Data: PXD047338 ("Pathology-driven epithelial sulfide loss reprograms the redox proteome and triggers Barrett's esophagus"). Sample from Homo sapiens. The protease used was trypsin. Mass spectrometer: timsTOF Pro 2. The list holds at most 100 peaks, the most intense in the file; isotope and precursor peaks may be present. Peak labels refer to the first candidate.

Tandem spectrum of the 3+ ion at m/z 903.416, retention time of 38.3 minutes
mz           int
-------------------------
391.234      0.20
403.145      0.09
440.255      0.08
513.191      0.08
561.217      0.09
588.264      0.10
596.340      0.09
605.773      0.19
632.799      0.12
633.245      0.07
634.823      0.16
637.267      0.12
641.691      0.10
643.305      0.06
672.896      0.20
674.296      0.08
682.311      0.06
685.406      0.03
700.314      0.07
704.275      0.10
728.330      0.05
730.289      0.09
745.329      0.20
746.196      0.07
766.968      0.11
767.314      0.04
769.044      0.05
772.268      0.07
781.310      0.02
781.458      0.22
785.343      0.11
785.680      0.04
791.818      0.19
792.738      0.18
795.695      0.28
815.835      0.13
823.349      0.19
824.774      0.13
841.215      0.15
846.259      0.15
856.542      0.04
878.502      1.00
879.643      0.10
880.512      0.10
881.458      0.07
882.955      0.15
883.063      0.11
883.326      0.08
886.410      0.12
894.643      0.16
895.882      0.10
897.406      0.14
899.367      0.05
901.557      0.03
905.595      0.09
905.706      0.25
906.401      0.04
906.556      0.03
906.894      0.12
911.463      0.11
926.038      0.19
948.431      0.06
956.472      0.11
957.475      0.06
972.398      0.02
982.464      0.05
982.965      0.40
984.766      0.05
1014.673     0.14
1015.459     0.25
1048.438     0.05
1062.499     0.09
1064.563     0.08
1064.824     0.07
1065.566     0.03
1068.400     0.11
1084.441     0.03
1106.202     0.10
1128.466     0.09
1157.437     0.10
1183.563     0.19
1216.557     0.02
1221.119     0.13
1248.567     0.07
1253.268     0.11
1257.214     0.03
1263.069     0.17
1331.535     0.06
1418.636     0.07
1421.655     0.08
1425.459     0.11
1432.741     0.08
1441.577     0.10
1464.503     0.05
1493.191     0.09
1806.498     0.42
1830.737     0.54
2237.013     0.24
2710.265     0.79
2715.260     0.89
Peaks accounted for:
391.234 → y8²⁺
403.145 → internal-SAED
596.340 → y6-NH3
674.296 → b7
745.329 → b8
781.458 → y8
878.502 → y9
897.406 → parent-H2O³⁺
982.464 → y19²⁺
1048.438 → b21²⁺
1064.563 → y11
1065.566 → y11 isotope
1830.737 → b18
2237.013 → y22
Candidates: {"LASAEDSAPADKDEDEGEPPAQAPVAK": "90%"}
Molecular formula: C113H178N30O47 | Theoretical neutral mass: 2707.2461 Da | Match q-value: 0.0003 | Protein: Isoform 2 of Coiled-coil and C2 domain-containing protein 1B (CC2D1B, Q5T0F9-2) | Residues: 472-498 | Organism: Homo sapiens | Residues whose order the peaks leave open: L1-E5, D6-S7, P9-E16, G17-E18, P20-A21, Q22-K27